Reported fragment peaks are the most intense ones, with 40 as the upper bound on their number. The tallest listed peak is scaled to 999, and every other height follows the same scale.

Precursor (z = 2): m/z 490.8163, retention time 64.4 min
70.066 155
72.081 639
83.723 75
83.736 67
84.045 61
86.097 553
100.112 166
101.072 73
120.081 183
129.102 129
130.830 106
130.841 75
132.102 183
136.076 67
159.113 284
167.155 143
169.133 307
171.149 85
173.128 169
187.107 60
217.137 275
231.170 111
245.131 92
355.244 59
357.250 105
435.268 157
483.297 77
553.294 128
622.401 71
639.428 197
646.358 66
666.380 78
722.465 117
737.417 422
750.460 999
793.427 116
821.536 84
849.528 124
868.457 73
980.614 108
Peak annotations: y1+ = 132.102, y2+ = 231.170, b3+ = 355.244, b6+ = 622.401, b7+ = 750.460, b8+ = 849.528, b4-NH3+ = 435.268, a2+ = 171.149, a7+ = 722.465, a8+ = 821.536, imm(P) = 70.066, imm(V) = 72.081, imm(Q-NH3) = 84.045, imm(L/I) = 86.097, imm(Q) = 101.072
Potential peptides:
#1 VVRPLGQVL 99%
Molecular formula: C45H81N13O11 | Theoretical neutral mass: 979.6179 Da | Protein match: Ral GTPase-activating protein subunit beta (RALGAPB, Q86X10) | Residues whose order the peaks leave open: V1-R3, P4-G6
Further peaks fit a co-eluting peptide: LMAISATFK/2 at m/z 491.28, with b2+ = 245.131, y5+ = 553.294, y6+ = 666.380, y7+ = 737.417, y8+ = 868.457

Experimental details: Derived from Homo sapiens. Frozen tumor tissue homogenized in CHAPS lysis buffer; MHC I complexes immunoprecipitated with W6/32 antibody beads, acid-eluted, peptides desalted on C18 stage tips; label-free nanoLC-MS/MS (C18, positive mode) on Q Exactive HF or Orbitrap Exploris 480. Conditions of this sample: material: lung tumor tissue; clinical group: non-small cell lung carcinoma; extract: MHC class I immunoprecipitation (W6/32), eluted peptides. The peptides were measured without protease digestion.